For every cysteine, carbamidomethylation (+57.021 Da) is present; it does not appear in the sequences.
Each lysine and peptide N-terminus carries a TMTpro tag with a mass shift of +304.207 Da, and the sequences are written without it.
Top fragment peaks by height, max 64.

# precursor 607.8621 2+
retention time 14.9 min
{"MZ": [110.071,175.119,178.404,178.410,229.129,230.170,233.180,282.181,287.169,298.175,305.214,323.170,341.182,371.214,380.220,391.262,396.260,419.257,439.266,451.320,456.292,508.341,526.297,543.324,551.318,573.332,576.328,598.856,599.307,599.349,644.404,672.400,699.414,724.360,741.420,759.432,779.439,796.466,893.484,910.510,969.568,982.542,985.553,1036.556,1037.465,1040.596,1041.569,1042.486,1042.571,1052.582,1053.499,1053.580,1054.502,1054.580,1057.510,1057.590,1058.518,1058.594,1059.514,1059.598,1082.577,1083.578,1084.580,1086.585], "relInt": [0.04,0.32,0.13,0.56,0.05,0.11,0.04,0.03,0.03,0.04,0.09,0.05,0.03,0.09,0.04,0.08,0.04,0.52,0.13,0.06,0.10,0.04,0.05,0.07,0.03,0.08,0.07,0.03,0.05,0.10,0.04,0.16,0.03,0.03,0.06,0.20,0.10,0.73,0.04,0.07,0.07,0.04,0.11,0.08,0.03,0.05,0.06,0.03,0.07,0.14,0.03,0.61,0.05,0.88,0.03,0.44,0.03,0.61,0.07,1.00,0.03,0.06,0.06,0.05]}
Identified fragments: 175.119: y1, 229.129: y2-NH3, 282.181: int PLA, 298.175: int SPL, 305.214: cleaved tag, 341.182: int PGVS, 391.262: a1, 419.257: b1, 439.266: y4-NH3, 456.292: y4, 526.297: y5-NH3, 543.324: y5, 551.318: int PGVSPL, 573.332: b3, 598.856: p-H2O++, 599.349: p-NH3++, 644.404: a4, 672.400: b4, 699.414: y7, 741.420: b5-H2O, 759.432: b5, 779.439: y8-NH3, 796.466: y8, 969.568: b7, 1040.596: b8
Likeliest peptide: NPGVSPLAR
Probability: 99%
PTMs: only the fixed ones; Formula: C47[13C]7H92N14[15N]2O15; Mass error: -0.6 ppm; Share of listed intensity explained: 35%; Bond coverage: 7 of 8; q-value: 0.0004; From protein: TRPM8 channel-associated factor 1 (TCAF1, Q9Y4C2); Observed mass: 1213.710 Da

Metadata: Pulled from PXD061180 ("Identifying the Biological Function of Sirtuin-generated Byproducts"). Biological source: Homo sapiens. The sample: strain: HCT116; material: cell lysate; extract: soluble fraction after 48-58 °C heat gradient; multiplexed treatments: water control, O-acetyl-ADP-ribose, ADP-ribose, nicotinamide, NAD, AMP (1 mM each). Proteins were digested with trypsin. Instrument = Orbitrap Fusion Lumos; fragmentation = HCD.